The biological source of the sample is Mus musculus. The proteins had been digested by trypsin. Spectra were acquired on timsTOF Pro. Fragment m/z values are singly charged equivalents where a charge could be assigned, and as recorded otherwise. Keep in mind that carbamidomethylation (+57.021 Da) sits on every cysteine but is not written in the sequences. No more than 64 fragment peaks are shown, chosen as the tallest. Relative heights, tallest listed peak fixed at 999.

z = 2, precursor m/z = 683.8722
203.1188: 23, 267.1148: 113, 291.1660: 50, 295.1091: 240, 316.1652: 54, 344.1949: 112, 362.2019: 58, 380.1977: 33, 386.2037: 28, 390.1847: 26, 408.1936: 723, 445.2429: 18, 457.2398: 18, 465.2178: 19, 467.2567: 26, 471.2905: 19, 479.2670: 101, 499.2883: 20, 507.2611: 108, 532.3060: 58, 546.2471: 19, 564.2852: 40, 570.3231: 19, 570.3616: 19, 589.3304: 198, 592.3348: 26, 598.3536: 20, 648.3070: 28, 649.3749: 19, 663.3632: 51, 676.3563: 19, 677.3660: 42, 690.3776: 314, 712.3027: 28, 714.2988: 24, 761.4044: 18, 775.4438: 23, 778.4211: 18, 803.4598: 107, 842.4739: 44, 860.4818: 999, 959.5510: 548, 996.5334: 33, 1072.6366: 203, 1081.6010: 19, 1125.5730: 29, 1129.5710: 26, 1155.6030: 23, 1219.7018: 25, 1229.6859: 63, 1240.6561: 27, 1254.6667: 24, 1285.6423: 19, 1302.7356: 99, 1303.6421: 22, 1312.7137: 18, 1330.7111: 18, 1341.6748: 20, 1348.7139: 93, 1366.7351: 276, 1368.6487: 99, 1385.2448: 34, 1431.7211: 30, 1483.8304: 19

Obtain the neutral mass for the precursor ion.
1365.730 Da; that is (m/z − 1.00728) times 2.

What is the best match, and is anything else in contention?
M(ox)FLVGLTGGIASGK - 99%

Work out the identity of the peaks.
- 267.1148: a2
- 291.1660: y3
- 295.1091: b2
- 344.1949: y4-H2O
- 362.2019: y4
- 380.1977: a3
- 390.1847: b3-H2O
- 408.1936: b3
- 479.2670: a4
- 507.2611: b4
- 532.3060: y6
- 564.2852: b5
- 589.3304: y7
- 649.3749: a6
- 677.3660: b6
- 690.3776: y8
- 778.4211: b7
- 803.4598: y9
- 842.4739: y10-H2O
- 860.4818: y10
- 959.5510: y11
- 1072.6366: y12
- 1219.7018: y13
- 1366.7351: precursor

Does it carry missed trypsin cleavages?
The peptide contains none.

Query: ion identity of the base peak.
m/z 860.4818 is y10: the last 10 residues (GLTGGIASGK), charge 1+.

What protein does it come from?
Dephospho-CoA kinase domain-containing protein (Dcakd, Q8BHC4), residues 1 to 14.